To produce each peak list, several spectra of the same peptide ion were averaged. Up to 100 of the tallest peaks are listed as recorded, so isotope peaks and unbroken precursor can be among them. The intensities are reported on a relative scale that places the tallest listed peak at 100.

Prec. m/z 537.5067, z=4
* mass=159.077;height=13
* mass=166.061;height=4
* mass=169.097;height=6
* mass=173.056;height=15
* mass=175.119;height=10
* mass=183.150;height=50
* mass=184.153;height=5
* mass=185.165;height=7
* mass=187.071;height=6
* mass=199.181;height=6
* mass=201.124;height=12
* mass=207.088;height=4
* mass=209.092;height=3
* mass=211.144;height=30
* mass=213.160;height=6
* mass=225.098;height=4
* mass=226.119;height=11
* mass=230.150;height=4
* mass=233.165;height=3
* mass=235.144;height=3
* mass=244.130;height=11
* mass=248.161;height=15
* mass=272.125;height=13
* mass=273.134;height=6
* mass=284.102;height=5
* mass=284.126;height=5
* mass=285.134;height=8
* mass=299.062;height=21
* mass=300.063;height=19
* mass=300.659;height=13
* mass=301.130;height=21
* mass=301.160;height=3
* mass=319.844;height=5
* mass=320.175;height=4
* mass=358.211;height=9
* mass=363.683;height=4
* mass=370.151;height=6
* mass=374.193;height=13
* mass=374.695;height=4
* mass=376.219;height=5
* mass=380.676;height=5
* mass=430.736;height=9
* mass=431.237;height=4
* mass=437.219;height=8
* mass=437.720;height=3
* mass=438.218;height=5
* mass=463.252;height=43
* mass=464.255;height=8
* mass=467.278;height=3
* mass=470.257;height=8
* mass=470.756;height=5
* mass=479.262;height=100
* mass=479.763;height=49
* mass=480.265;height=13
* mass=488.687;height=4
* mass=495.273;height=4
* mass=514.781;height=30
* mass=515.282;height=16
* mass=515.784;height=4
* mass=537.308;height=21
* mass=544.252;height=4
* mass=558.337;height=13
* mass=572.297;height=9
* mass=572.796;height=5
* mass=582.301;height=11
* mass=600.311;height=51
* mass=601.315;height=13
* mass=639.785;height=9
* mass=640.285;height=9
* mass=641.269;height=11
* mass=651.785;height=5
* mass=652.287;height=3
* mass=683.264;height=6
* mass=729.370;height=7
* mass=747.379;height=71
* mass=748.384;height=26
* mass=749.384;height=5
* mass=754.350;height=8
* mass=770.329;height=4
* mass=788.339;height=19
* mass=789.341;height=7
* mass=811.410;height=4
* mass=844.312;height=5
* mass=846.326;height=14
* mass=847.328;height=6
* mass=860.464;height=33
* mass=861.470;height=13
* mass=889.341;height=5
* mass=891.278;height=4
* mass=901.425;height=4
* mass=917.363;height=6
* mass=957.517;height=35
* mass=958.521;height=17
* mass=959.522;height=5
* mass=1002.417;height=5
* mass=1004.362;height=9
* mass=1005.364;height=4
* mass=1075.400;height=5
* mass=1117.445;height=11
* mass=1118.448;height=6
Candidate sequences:
- DGVYHCLICDAPLFHSQTK (99%)
Modified residues: none
From protein: Peptide methionine sulfoxide reductase MsrB (msrB, P0A746)
Location: 41-59
Species: Escherichia coli
Fragment ions:
159.08 int. DA-CO
169.10 int. AP
173.06 b2
183.15 int. PL-CO
184.15 int. PL-CO iso1
187.07 int. DA
207.09 int. HS-H2O
211.14 int. PL
225.10 int. HS
230.15 y2-H2O
244.13 a3
248.16 y2
272.13 b3
273.13 int. YH-CO
284.13 int. DAP
285.13 int. FH
300.66 y5++
301.13 int. YH
301.16 y5++ iso1
319.84 y8+++
320.18 y8+++ iso1
358.21 y3-H2O
374.19 y6++
374.70 y6++ iso1
376.22 y3
430.74 y7++
431.24 y7++ iso1
463.25 y4
464.26 y4 iso1
470.26 y8-H2O++
470.76 y8-H2O++ iso1
479.26 y8++
479.76 y8++ iso1
480.27 y8++ iso2
495.27 int. PLFH
514.78 y9++
515.28 y9++ iso1
515.78 y9++ iso2
572.30 y10++
572.80 y10++ iso1
582.30 y5-H2O
600.31 y5
601.32 y5 iso1
729.37 y6-H2O
747.38 y6
748.38 y6 iso1
749.38 y6 iso2
770.33 b7-H2O
788.34 b7
789.34 b7 iso1
860.46 y7
861.47 y7 iso1
901.43 b8
957.52 y8
958.52 y8 iso1
959.52 y8 iso2

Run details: This one is from Escherichia coli. Ion dissociation was performed by HCD.